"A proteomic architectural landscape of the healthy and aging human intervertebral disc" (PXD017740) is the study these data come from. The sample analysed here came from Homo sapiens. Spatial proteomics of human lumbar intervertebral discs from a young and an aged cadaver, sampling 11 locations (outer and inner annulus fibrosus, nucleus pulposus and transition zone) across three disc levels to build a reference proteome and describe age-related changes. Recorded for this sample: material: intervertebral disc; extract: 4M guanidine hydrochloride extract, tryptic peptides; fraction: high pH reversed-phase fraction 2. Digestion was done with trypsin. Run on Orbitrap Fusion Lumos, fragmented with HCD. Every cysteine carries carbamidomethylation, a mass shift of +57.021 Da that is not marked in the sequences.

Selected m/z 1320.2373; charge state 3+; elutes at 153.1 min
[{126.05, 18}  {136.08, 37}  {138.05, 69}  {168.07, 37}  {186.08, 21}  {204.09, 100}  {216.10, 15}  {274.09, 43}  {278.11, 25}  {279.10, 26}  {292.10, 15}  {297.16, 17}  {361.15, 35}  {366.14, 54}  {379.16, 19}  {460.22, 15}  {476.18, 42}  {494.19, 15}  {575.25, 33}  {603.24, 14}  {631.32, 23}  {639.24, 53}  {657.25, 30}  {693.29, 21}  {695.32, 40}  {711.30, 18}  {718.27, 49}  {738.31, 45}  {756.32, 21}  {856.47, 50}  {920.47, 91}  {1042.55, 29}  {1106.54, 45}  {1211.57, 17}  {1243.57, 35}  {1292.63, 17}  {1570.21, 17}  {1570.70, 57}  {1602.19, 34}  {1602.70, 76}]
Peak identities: y5 = 695.32, y7 +PK = 920.47, y8 +W = 1106.54, y9 +W = 1292.63, y19++ = 1243.57, y25++ = 1602.19, b2 +YD = 279.10, b5 +YNT = 657.25, b6 +V = 756.32, y5-CH4SO = 631.32, y7-CH4SO = 856.47, y8-CH4SO = 1042.55, y19-CH4SO++ = 1211.57, y25-CH4SO++ = 1570.21, b5-H2O = 639.24, b6-H2O = 738.31, YNT-H2O internal = 361.15, YNT internal = 379.16, DYNT internal = 494.19, PFNED internal = 603.24, PFNEDD internal = 718.27, immonium Y = 136.08, y25-CH4SO++ isotope = 1570.70, y25++ isotope = 1602.70
Call: YDYNTVPFNEDDPMSWTEDYLAWWPKPM(ox)EFR (0.90)
Modifications: oxidation on M28; Bond coverage: 8 of 30; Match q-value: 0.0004; Source protein: Cartilage intermediate layer protein 1 (CILP, O75339); Protein positions: 922-952; Organism: Homo sapiens